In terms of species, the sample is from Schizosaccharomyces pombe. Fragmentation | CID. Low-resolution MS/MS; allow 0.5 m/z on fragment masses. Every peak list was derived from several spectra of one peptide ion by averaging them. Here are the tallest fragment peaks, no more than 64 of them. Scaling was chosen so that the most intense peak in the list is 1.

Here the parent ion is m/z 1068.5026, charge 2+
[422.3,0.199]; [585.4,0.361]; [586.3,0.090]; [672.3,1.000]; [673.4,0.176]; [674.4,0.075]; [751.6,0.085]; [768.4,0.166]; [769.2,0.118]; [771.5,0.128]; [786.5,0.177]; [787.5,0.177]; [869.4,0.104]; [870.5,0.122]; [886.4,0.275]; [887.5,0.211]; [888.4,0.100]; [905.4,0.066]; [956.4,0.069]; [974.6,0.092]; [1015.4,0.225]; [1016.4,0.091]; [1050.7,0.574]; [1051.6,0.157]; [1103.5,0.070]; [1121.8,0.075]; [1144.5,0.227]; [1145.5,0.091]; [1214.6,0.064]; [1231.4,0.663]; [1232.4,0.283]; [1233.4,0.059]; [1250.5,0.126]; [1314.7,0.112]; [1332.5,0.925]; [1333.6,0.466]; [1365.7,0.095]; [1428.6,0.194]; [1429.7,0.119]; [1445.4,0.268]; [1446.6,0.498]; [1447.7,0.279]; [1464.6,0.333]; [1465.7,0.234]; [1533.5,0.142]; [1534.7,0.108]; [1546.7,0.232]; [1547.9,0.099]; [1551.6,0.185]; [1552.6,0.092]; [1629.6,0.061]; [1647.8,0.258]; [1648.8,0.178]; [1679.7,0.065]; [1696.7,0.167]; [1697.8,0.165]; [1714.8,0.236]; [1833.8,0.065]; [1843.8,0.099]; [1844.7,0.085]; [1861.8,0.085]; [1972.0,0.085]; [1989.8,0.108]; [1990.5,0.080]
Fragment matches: 422.3 (y3 +FQK), 585.4 (y4 +Y), 672.3 (y5 +S), 771.5 (y6 +V), 886.4 (y7 +D), 1015.4 (y8 +E), 1144.5 (y9 +E), 1231.4 (y10 +S), 1332.5 (y11 +T), 1445.4 (y12 +L), 1546.7 (y13 +T), 1647.8 (y14 +T), 905.4 (b9), 1121.8 (b11 +SE), 1250.5 (b12 +E), 1365.7 (b13 +D), 1464.6 (b14 +V), 1551.6 (b15 +S), 1714.8 (b16 +Y), 1861.8 (b17 +F), 1989.8 (b18 +Q), 869.4 (y7-NH3), 1214.6 (y10-NH3), 1428.6 (y12-NH3), 1629.6 (y14-H2O), 786.5 (b8-H2O), 787.5 (b8-NH3), 1103.5 (b11-H2O), 1446.6 (b14-H2O), 1696.7 (b16-H2O), 1843.8 (b17-H2O), 1972.0 (b18-H2O), 586.3 (y4 isotope), 1016.4 (y8 isotope), 1145.5 (y9 isotope), 1232.4 (y10 isotope), 1333.6 (y11 isotope), 1429.7 (y12-NH3 isotope), 1465.7 (b14 isotope), 1552.6 (b15 isotope), 1648.8 (y14 isotope), 1844.7 (b17-H2O isotope)
Possible sequences: {"NTSSVTTLTSEEDVSYFQK": "high, 99%"}
Elemental formula: C91H142N22O37 | Calculated mass: 2134.9906 Da | Explained intensity: 75% | Bonds covered: 14 of 18